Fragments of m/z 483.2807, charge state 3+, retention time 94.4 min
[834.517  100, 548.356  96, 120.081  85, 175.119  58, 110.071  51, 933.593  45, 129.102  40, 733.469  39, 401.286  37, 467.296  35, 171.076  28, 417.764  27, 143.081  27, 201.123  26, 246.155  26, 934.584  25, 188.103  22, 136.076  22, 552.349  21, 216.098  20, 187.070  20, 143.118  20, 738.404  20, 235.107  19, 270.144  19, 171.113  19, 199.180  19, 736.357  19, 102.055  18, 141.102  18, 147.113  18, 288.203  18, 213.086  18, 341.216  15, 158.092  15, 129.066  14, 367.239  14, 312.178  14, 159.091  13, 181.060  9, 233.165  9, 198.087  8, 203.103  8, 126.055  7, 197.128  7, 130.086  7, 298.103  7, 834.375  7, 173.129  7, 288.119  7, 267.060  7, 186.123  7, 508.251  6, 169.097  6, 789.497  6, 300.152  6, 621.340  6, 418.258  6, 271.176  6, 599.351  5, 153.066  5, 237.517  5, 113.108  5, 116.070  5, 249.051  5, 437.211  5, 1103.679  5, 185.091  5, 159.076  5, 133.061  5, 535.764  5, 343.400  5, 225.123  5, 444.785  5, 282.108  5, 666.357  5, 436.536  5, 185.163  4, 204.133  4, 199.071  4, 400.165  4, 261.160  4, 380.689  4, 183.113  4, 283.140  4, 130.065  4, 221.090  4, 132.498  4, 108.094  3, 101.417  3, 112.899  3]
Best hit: NTEGLVTK[Carbamidomethyl]FLLR 0.90
Elemental formula: C65H110N18O19
Matched intensity: 56%
Bonds covered: 9 of 11
Order not shown by the fragments: N1-T2, G4-L5
Ions assigned: 175.119 is y1, 288.203 is y2, 401.286 is y3, 548.356 is y4, 733.469 is y5, 367.239 is y5^2, 834.517 is y6, 417.764 is y6^2, 933.593 is y7, 467.296 is y7^2, 1103.679 is y9, 552.349 is y9^2, 216.098 is b2, 158.092 is y1-NH3, 271.176 is y2-NH3, 198.087 is b2-H2O, 199.071 is b2-NH3, 188.103 is a2, 143.118 is internal GL-CO, 159.076 is internal EG-CO, 171.113 is internal GL, 173.129 is internal VT-CO, 183.113 is internal VT-H2O, 187.070 is internal EG, 201.123 is internal VT, 233.165 is internal FL-CO, 261.160 is internal FL, 288.119 is internal TEG, 300.152 is internal EGL, 102.055 is Imm-E, 120.081 is Imm-F

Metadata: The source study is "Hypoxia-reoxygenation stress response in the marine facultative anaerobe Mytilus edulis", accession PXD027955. Taxon: Mytilus edulis. Sample conditions: material: digestive gland mitochondria; extract: phosphoprotein enrichment; treatment: hypoxia-reoxygenation (10 min anoxia, 15 min reoxygenation). Digest: trypsin. Measurements were performed with Q Exactive as the instrument.